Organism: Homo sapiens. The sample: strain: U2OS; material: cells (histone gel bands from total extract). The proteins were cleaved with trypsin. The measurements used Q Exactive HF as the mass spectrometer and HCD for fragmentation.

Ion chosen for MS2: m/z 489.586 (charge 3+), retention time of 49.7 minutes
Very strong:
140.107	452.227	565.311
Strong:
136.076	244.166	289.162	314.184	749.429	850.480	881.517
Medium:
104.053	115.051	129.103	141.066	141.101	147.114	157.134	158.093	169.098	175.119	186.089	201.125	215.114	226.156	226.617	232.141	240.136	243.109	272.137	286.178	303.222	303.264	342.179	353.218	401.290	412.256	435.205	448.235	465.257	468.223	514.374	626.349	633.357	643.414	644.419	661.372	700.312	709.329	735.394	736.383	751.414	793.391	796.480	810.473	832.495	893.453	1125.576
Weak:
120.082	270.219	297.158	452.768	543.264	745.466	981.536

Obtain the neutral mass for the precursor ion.
First m/z − 1.00728, then × 3: 1465.736 Da.

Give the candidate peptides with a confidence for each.
GGAGVGSMTK[Propionyl]IYGGR
ID confidence: high, 90%
Other candidates: none found

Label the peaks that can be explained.
| m/z | ion |
|---|---|
| 452.227 | y4 |
| 565.311 | y5 |
| 289.162 | y3 |
| 749.429 | y6 |
| 136.076 | immonium Y |
| 850.480 | y7 |
| 314.184 | a5 |
| 175.119 | y1 |
| 243.109 | b4 |
| 104.053 | immonium M |
| 215.114 | y2-NH3 |
| 186.089 | b3 |
| 700.312 | b9-H2O |
| 158.093 | a3 |
| 272.137 | y3-NH3 |
| 1125.576 | y10 |
| 226.617 | y4++ |
| 342.179 | b5 |
| 286.178 | internal TK[Propionyl] |
| 232.141 | y2 |
| 468.223 | b7-H2O |
| 435.205 | y4-NH3 |
| 115.051 | b2 |